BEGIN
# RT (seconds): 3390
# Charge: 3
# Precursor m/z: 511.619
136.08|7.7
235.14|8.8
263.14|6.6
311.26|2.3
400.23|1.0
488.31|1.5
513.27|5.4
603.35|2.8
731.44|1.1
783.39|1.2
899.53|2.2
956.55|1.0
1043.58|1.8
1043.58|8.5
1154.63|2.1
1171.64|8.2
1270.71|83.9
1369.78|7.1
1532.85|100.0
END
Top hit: YVVQSGPAKDLSLR (99%)
Calculated monoisotopic mass: 1531.8358 Da
Bond coverage: 9 of 13
Measured neutral mass: 1531.835 Da
Stretches of unproven order: P7-A8, L11-R14
Ion assignments: 488.31 y4+; 603.35 y5+; 731.44 y6+; 899.53 y8+; 956.55 y9+; 1043.58 y10+; 1171.64 y11+; 1270.71 y12+; 1369.78 y13+; 263.14 b2+; 1154.63 y11-NH3+; 235.14 a2+; 1532.85 precursor+; 136.08 Imm-Y

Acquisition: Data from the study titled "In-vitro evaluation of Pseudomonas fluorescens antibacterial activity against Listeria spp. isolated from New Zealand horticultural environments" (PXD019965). The origin of the sample is Pseudomonas fluorescens. Experimental condition: material: cells; medium: BHI broth; time: 24 h growth; extract: whole-cell lysate, tryptic digest. Digest: trypsin. Which instrument? TripleTOF 6600.